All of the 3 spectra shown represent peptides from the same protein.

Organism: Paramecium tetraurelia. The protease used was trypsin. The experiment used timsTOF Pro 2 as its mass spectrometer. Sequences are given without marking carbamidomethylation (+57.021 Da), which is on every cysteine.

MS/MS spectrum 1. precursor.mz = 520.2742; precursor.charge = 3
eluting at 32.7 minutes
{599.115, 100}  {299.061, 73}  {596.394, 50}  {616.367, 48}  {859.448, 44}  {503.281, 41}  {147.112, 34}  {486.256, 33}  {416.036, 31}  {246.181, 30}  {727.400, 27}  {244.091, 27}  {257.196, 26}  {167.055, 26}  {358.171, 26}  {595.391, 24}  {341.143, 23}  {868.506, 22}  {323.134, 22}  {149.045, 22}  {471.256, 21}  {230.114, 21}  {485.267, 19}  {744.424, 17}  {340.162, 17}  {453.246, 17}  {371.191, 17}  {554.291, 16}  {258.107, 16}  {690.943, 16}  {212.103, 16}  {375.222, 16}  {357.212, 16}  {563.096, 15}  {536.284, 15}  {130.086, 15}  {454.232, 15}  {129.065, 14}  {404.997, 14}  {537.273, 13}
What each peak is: 130.09: y1-NH3 | 147.11: y1 | 212.10: b2-H2O | 230.11: b2 | 244.09: internal QD | 246.18: y2 | 258.11: internal QE | 340.16: b3-H2O | 341.14: b3-NH3 | 357.21: y3-H2O | 358.17: b3 | 371.19: internal IQE | 375.22: y3 | 453.25: b4-H2O | 454.23: b4-NH3 | 471.26: b4 | 485.27: y4-H2O | 486.26: y4-NH3 | 503.28: y4 | 554.29: b5-H2O | 616.37: y5 | 727.40: y6-NH3 | 744.42: y6 | 859.45: y7
Likeliest peptide: QTQLTQDQIQEVK [near certain]

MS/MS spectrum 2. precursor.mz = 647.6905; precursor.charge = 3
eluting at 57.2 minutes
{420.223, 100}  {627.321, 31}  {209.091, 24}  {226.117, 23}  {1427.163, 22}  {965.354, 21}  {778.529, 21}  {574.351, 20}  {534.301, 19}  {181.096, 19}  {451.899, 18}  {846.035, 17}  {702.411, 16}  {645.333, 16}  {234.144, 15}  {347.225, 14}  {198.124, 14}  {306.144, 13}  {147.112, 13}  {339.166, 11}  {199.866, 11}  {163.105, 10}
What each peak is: 147.11: y1 | 198.12: a2 | 209.09: b2-NH3 | 226.12: b2 | 234.14: y2 | 306.14: b3-NH3 | 347.23: y3 | 420.22: b4 | 574.35: y5 | 627.32: b6-H2O | 645.33: b6 | 702.41: y6
Likeliest peptide: QPPPPQPQQQIQNILSK [near certain]

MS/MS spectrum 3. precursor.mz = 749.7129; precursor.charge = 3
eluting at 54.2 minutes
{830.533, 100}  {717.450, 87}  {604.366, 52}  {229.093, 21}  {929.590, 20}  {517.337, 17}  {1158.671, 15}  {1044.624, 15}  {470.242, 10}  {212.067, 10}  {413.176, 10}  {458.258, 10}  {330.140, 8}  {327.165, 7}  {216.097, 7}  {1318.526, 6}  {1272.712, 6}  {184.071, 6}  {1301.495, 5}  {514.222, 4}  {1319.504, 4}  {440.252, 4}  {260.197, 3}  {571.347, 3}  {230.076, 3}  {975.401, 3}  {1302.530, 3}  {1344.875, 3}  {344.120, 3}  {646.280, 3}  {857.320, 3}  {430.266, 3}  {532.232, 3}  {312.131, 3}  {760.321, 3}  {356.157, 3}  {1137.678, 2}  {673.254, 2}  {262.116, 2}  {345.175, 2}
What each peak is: 212.07: b2-NH3 | 216.10: internal NT | 229.09: b2 | 230.08: internal ND | 260.20: y2 | 312.13: b3-H2O | 330.14: b3 | 344.12: internal NND | 345.18: internal ISGS | 413.18: b4-H2O | 514.22: b5-H2O | 517.34: y5 | 532.23: b5 | 604.37: y6 | 646.28: b6 | 717.45: y7 | 760.32: b7 | 830.53: y8 | 1044.62: y10 | 1158.67: y11 | 1272.71: y12 | 1301.50: b12-NH3 | 1318.53: b12
Likeliest peptide: NNTTTNNNTNNDVIISGSILK [near certain]

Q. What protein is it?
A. PiggyBac transposable element-derived protein domain-containing protein (GSPATT00012475001, A0D1N4).

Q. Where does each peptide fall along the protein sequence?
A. NNTTTNNNTNNDVIISGSILK (127-147), QPPPPQPQQQIQNILSK (244-260), QTQLTQDQIQEVK (699-711).

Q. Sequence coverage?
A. Coverage by residue: 51 of 1085 (5%).